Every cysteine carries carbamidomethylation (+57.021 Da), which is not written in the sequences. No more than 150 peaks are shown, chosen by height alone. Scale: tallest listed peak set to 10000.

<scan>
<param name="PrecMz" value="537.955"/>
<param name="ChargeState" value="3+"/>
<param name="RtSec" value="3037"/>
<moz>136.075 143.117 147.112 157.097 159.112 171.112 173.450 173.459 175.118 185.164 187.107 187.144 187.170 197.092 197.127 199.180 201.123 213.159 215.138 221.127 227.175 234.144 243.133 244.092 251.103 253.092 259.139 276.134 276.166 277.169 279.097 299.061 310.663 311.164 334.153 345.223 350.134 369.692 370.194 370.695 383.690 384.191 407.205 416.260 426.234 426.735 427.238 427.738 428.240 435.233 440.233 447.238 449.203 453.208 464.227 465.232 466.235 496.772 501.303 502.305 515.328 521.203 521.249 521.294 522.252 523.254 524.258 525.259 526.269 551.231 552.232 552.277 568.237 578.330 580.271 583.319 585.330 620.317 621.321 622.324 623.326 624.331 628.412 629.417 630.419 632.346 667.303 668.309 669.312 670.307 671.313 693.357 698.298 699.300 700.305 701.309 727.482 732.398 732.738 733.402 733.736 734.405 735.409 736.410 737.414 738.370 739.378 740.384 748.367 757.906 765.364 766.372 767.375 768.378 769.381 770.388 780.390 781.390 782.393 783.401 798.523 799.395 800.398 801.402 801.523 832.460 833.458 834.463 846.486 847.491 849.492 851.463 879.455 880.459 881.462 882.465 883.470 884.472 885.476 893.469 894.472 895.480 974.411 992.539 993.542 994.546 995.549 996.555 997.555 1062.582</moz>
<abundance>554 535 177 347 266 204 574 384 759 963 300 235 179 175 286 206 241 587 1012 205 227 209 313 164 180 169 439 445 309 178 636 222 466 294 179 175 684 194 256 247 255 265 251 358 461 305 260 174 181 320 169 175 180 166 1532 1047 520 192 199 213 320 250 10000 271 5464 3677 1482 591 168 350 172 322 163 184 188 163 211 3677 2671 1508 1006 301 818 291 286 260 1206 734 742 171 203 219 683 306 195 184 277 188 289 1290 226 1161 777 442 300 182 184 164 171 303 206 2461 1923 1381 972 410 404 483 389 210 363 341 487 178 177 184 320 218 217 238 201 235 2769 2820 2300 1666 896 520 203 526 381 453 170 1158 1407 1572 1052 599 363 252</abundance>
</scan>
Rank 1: VSDIHDVILVGGMTR
P(correct): 99%
Also possible: nothing close
Molecular formula: C69H118N20O22S | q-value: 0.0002 | Neutral mass: 1610.843 Da
Fragment ions:
175.118,y1
276.166,y2
407.205,y3
464.227,y4
521.249,y5
620.317,y6
310.663,y6++
733.402,y7
846.486,y8
187.107,b2
552.277,b5
667.303,b6
334.153,b6++
766.372,b7
383.690,b7++
879.455,b8
440.233,b8++
992.539,b9
496.772,b9++
259.139,y2-NH3
748.367,b7-H2O
159.112,a2
851.463,a8
157.097,int(VG)
185.164,int(VI-CO)
199.180,int(IL-CO)
213.159,int(VI)
227.175,int(IL)
253.092,int(HD)
453.208,int(SDIH)
311.164,y6++ M+1
522.252,y5 M+1
523.254,y5 M+2
524.258,y5 M+3
621.321,y6 M+1
622.324,y6 M+2
623.326,y6 M+3
668.309,b6 M+1
734.405,y7 M+1
735.409,y7 M+2
736.410,y7 M+3
767.375,b7 M+1
768.378,b7 M+2
769.381,b7 M+3
880.459,b8 M+1
881.462,b8 M+2
882.465,b8 M+3
993.542,b9 M+1
994.546,b9 M+2
995.549,b9 M+3

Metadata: Digestion was done with trypsin. Precursors were fragmented using HCD; instrument: Orbitrap Fusion.